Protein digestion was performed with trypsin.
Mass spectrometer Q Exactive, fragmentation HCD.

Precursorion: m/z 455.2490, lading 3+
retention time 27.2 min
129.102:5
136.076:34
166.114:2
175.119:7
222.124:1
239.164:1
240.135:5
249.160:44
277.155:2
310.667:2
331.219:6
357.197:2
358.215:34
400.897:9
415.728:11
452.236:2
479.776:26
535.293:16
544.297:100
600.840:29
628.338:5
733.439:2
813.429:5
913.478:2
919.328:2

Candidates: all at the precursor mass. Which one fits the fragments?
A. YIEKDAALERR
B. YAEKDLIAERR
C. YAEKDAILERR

A, sequence YIEKDAALERR. In terms of matched b and y ions, the counts are 9 for A, 4 for B and 4 for C.

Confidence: 0.99
Peak assignments: 136.076 imm(Y), 166.114 y2 2+, 175.119 y1, 222.124 y3-NH3 2+, 249.160 a2, 277.155 b2, 331.219 y2, 358.215 y6 2+, 400.897 y10 3+, 415.728 y7 2+, 479.776 y8 2+, 535.293 y9-H2O 2+, 544.297 y9 2+, 600.840 y10 2+, 813.429 y7-NH3